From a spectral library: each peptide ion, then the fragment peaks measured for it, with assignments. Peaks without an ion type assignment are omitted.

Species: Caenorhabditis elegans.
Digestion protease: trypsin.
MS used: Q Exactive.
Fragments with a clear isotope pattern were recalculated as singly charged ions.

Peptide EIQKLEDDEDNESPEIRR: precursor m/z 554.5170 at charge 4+
175.119;11 (y1)
215.139;30 (a2)
222.656;11 (y3^2)
225.123;8 (b2-H2O)
230.077;3 (internal DN)
242.149;3 (internal IQ)
243.134;5 (b2)
245.077;5 (internal ED)
327.193;3 (y5-NH3^2)
353.182;18 (b3-H2O)
434.736;6 (y7-H2O^2)
444.305;4 (y3)
594.359;6 (b5-H2O)
670.399;15 (y5)
723.403;3 (b6-H2O)
740.405;7 (y6-NH3)
757.433;58 (y6)
793.338;9 (y13-H2O^2)
858.884;12 (y14^2)
886.475;22 (y7)
1000.514;88 (y8)
1115.544;100 (y9)
1226.571;27 (y10-H2O)
1244.588;36 (y10)
1359.609;20 (y11)
1474.645;12 (y12)
1954.904;48 (y16-H2O)
Posterior probability: 99%

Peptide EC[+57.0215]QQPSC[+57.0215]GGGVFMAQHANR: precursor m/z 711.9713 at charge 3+
157.097;2 (internal GV)
175.119;3 (y1)
185.092;2 (internal PS)
257.124;10 (internal QQ)
262.085;1 (a2)
272.069;22 (b2-H2O)
289.096;5 (internal C[+57.0215]Q)
289.161;5 (y2)
290.080;9 (b2)
327.114;4 (internal PSC[+57.0215]-H2O)
332.102;1 (internal C[+57.0215]GGG)
345.123;2 (internal PSC[+57.0215])
360.199;9 (y3)
400.128;19 (b3-H2O)
402.143;2 (internal PSC[+57.0215]G)
417.154;7 (internal C[+57.0215]QQ)
418.140;5 (b3)
497.257;12 (y4)
516.186;3 (internal PSC[+57.0215]GGG)
528.186;5 (b4-H2O)
546.197;3 (b4)
625.315;9 (y5)
696.353;19 (y6)
785.855;2 (y15-H2O^2)
827.393;19 (y7)
957.437;1 (y8-NH3)
974.461;37 (y8)
1073.531;4 (y9)
1130.554;7 (y10)
1187.575;10 (y11)
1244.594;24 (y12)
1387.601;3 (y13-NH3)
1404.624;19 (y13)
1473.642;3 (y14-H2O)
1491.655;19 (y14)
1571.690;7 (y15-NH3)
1588.708;100 (y15)
1698.750;23 (y16-H2O)
1826.803;6 (y17-H2O)
Posterior probability: 99%

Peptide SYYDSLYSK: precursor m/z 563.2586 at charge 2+
147.113;9 (y1)
223.107;100 (a2)
233.092;4 (b2-H2O)
234.145;5 (y2)
251.102;20 (b2)
397.206;8 (y3)
712.349;7 (y6)
Posterior probability: 98%

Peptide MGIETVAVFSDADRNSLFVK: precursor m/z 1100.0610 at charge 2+
147.113;59 (y1)
189.069;30 (b2)
246.181;51 (y2)
302.151;43 (b3)
393.250;73 (y3)
431.194;51 (b4)
514.231;71 (b5-H2O)
532.242;46 (b5)
603.314;25 (a6)
613.300;82 (b6-H2O)
631.311;36 (b6)
684.335;66 (b7-H2O)
702.347;56 (b7)
783.408;26 (b8-H2O)
863.514;29 (y7)
1049.573;100 (y9)
1381.685;64 (y12-NH3)
1789.856;26 (b17-NH3)
Posterior probability: 99%